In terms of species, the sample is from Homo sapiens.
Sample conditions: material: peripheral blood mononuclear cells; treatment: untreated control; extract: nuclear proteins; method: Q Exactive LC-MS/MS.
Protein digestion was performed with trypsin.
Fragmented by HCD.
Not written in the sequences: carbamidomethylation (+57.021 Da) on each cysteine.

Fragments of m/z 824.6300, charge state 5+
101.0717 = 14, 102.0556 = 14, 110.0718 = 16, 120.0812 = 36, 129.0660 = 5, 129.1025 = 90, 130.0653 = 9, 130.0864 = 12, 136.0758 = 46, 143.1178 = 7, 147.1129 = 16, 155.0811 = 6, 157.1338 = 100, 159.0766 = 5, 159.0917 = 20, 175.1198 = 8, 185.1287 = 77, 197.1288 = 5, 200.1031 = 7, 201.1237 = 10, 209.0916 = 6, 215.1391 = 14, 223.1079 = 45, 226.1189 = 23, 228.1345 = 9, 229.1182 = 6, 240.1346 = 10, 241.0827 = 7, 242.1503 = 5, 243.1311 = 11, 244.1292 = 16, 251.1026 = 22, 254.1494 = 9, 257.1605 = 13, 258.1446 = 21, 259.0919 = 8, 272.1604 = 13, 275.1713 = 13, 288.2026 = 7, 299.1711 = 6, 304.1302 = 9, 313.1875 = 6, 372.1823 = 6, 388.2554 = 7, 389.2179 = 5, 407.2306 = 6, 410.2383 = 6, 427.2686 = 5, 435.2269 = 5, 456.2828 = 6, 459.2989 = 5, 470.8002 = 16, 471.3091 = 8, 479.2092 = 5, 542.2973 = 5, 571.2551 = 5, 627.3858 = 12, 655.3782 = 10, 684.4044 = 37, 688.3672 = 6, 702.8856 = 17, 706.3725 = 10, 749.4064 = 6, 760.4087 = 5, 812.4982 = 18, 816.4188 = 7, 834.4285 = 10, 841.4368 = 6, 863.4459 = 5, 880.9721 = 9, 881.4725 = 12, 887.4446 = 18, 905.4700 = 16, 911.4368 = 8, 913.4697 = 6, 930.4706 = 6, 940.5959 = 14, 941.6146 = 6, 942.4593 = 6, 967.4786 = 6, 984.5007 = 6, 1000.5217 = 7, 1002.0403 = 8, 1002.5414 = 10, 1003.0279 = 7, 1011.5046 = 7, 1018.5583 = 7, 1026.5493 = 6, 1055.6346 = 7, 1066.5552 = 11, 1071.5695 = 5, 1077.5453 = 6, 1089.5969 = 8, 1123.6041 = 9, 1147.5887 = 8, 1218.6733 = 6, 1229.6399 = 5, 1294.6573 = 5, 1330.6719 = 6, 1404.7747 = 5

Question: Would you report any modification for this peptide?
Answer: None.

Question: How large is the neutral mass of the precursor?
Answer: The expression (m/z − 1.00728) × 5 evaluates to 4118.114 Da.

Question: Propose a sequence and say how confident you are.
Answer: LASYLDKVQALEEANNDLENKIQDWYDKKGPAAIQK - high, 99%

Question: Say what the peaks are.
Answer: y1 (147.11), y2 (275.17), y3 (388.26), y4 (459.30), y6 (627.39), y7 (684.40), y8 (812.50), y9 (940.60), y9++ (470.80), y10 (1055.63), y11 (1218.67), y12 (1404.77), y12++ (702.89), y13++ (760.41), y15++ (880.97), y17++ (1002.04), y18++ (1066.56), y22++ (1294.66), y22+++ (863.45), b2 (185.13), b3 (272.16), b4 (435.23), b9 (1018.56), b10 (1089.60), y1-H2O (129.10), y1-NH3 (130.09), y2-H2O (257.16), y2-NH3 (258.14), b3-H2O (254.15), a2 (157.13), a4 (407.23), internal GP (155.08), internal AS (159.08), internal QA (200.10), internal LD-CO (201.12), internal SY-CO (223.11), internal GPA (226.12), internal VQ (228.13), internal LD (229.12), internal PAA (240.13), internal EE-H2O (241.08), internal IQ (242.15), internal DK (244.13), internal SY (251.10), internal EE (259.09), internal VQA (299.17), internal QAL (313.19), internal KVQA (427.27), internal LDKV (456.28), immonium Q (101.07), immonium E (102.06), immonium Y (136.08), immonium W (159.09), y15++ M+1 (881.47), y17++ M+1 (1002.54)

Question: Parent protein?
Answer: Keratin, type I cytoskeletal 9 (KRT9, P35527), residues 164 to 199.